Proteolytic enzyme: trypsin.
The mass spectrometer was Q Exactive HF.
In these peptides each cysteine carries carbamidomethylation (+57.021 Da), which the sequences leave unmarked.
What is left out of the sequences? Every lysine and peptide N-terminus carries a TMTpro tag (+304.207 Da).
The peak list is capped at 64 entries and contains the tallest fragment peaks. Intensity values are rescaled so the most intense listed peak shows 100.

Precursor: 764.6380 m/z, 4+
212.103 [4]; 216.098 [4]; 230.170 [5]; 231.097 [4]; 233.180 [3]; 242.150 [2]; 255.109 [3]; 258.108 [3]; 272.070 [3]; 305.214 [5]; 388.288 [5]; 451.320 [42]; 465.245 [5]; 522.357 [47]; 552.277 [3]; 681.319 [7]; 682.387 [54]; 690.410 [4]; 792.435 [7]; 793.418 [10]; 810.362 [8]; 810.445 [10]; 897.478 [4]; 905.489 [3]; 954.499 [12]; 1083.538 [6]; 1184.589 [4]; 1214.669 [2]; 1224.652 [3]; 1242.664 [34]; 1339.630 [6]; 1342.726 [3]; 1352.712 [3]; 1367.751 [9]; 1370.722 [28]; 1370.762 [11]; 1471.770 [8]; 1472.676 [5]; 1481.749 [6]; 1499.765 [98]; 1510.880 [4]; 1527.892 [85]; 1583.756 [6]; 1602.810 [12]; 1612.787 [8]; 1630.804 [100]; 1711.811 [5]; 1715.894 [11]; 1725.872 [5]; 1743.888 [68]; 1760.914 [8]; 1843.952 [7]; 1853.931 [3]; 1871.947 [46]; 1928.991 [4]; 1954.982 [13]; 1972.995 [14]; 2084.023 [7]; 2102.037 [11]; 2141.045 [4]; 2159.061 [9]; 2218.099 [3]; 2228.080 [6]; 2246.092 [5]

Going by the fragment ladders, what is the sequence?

From precursor m/z 764.6380 and charge 4+, the neutral mass comes to 3054.523 Da.

y series, C-terminal end first, starting from the mass of water plus a proton (19.018):
y1 451.320: +432.302 = K(+304.21)
y2 522.357: +71.037 = A
y3 682.387: +160.030 = C(+57.02)
y4 810.445: +128.058 = Q
y5 897.478: +87.033 = S
y6 954.499: +57.021 = G
y7 1083.538: +129.039 = E
y8 1184.589: +101.051 = T
What is left from the last y ion to MH+: 1870.94 = a gap (residues unknown)

Series: b; read from: N-terminus; start: a proton (1.007):
b1 465.245: +464.238 = C(+57.02) with the terminal +304.21
b2 552.277: +87.032 = S
b3 681.319: +129.042 = E
b4 810.362: +129.043 = E
b5 1242.664: +432.302 = K(+304.21)
b6 1370.722: +128.058 = Q
b7 1499.765: +129.043 = E
b8 1630.804: +131.039 = M
b9 1743.888: +113.084 = L/I
b10 1871.947: +128.059 = Q
b11 1972.995: +101.048 = T
b12 2102.037: +129.042 = E
b13 2159.061: +57.024 = G
b14 2246.092: +87.031 = S

Match: CSEEKQEMLQTEGSQCAK, calculated mass 3054.524 Da. Note that the steps do not separate L from I.

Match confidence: secure
Identified fragments:
216.098	internal SQ
231.097	internal TE
242.150	internal LQ
258.108	internal QE
305.214	whole tag
451.320	y_1
465.245	b_1
522.357	y_2
552.277	b_2
681.319	b_3
682.387	y_3
690.410	internal EKQ
792.435	y_4-H2O
793.418	y_4-NH3
810.362	b_4
810.445	y_4
897.478	y_5
954.499	y_6
1083.538	y_7
1184.589	y_8
1214.669	a_5
1224.652	b_5-H2O
1242.664	b_5
1342.726	a_6
1352.712	b_6-H2O
1370.722	b_6
1471.770	a_7
1481.749	b_7-H2O
1499.765	b_7
1602.810	a_8
1612.787	b_8-H2O
1630.804	b_8
1715.894	a_9
1725.872	b_9-H2O
1743.888	b_9
1843.952	a_10
1853.931	b_10-H2O
1871.947	b_10
1954.982	b_11-H2O
1972.995	b_11
2084.023	b_12-H2O
2102.037	b_12
2141.045	b_13-H2O
2159.061	b_13
2218.099	a_14
2228.080	b_14-H2O
2246.092	b_14